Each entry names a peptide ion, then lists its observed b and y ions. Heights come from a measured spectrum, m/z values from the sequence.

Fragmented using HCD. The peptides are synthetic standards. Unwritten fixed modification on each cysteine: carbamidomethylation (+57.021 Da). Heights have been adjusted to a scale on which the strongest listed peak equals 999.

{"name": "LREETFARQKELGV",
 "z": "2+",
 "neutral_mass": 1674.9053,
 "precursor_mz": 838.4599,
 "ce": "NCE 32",
 "data": [[270.19,210,"b2+"],[399.24,120,"b3+"],[528.28,400,"b4+"],[545.33,130,"y5+"],[566.30,140,"b9++"],[630.35,619,"b10++"],[694.87,999,"b11++"],[751.41,140,"b12++"],[779.92,220,"b13++"],[781.92,190,"y13++"],[847.43,150,"b7+"],[1003.53,160,"b8+"],[1131.59,150,"b9+"],[1148.64,330,"y10+"],[1277.68,170,"y11+"],[1388.73,180,"b11+"],[1406.73,579,"y12+"]]}

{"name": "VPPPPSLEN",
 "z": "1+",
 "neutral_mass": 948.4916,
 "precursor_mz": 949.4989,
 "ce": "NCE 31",
 "data": [[197.13,90,"b2+"],[294.18,70,"b3+"],[391.23,40,"b4+"],[559.27,80,"y5+"],[656.33,609,"y6+"],[753.38,999,"y7+"],[850.43,629,"y8+"]]}

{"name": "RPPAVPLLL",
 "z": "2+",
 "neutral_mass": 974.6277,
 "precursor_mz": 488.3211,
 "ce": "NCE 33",
 "data": [[132.10,130,"y1+"],[245.19,170,"y2+"],[309.69,270,"b6++"],[366.23,10,"b7++"],[422.25,40,"b4+"],[422.77,20,"b8++"],[455.32,40,"y4+"],[521.32,470,"b5+"],[731.46,999,"b7+"],[844.54,220,"b8+"]]}

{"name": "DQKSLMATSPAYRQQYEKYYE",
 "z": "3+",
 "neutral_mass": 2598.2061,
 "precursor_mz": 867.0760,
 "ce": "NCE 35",
 "data": [[148.06,220,"y1+"],[244.09,999,"b2+"],[311.12,969,"y2+"],[372.19,270,"b3+"],[459.22,689,"b4+"],[474.19,150,"y3+"],[572.30,220,"b5+"],[602.28,300,"y4+"],[703.34,150,"b6+"],[731.32,100,"y5+"],[774.38,40,"b7+"],[789.39,90,"b14++"],[819.38,120,"y12++"],[853.42,50,"b15++"],[862.90,50,"y13++"],[875.43,130,"b8+"],[913.42,100,"y14++"],[948.94,110,"y15++"],[1014.46,170,"y16++"],[1071.00,50,"y17++"],[1114.52,60,"y18++"]]}

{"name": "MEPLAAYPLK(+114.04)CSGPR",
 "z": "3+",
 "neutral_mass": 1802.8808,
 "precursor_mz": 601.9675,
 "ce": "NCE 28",
 "data": [[175.12,21,"y1+"],[261.09,427,"b2+"],[272.17,31,"y2+"],[288.63,10,"y5++"],[329.19,52,"y3+"],[358.14,10,"b3+"],[409.70,104,"y6++"],[416.23,94,"y4+"],[471.23,21,"b4+"],[514.77,655,"y8++"],[542.26,21,"b5+"],[576.26,291,"y5+"],[596.30,302,"y9++"],[613.30,94,"b6+"],[631.82,52,"y10++"],[667.34,250,"y11++"],[723.88,104,"y12++"],[772.41,999,"y13++"],[776.36,42,"b7+"],[818.39,187,"y6+"],[836.93,31,"y14++"],[931.48,52,"y7+"],[1028.53,635,"y8+"],[1191.59,146,"y9+"],[1262.63,73,"y10+"],[1333.67,62,"y11+"]]}

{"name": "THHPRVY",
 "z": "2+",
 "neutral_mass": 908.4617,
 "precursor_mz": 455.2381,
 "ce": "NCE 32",
 "data": [[182.08,100,"y1+"],[239.11,699,"b2+"],[315.17,20,"b5++"],[336.18,170,"y5++"],[376.17,160,"b3+"],[404.71,130,"y6++"],[437.25,60,"y3+"],[534.30,869,"y4+"],[671.36,999,"y5+"]]}

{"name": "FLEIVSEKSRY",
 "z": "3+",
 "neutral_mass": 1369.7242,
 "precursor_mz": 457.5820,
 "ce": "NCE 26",
 "data": [[261.16,100,"b2+"],[385.20,60,"y6++"],[390.20,20,"b3+"],[425.21,30,"y3+"],[434.73,130,"y7++"],[491.27,160,"y8++"],[553.31,40,"y4+"],[555.79,999,"y9++"],[612.34,420,"y10++"],[682.35,20,"y5+"],[769.38,100,"y6+"],[868.45,60,"y7+"]]}

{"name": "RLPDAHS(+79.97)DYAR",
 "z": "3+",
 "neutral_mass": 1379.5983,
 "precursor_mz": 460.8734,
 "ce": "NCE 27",
 "data": [[175.12,80,"y1+"],[246.16,50,"y2+"],[270.19,40,"b2+"],[345.69,110,"b6++"],[409.22,170,"y3+"],[414.66,300,"y6++"],[429.19,30,"b7++"],[450.17,609,"y7++"],[482.27,999,"b4+"],[486.70,70,"b8++"],[524.25,120,"y4+"],[553.31,450,"b5+"],[556.21,40,"y9++"],[568.23,20,"b9++"],[612.76,20,"y10++"],[691.24,150,"y5+"]]}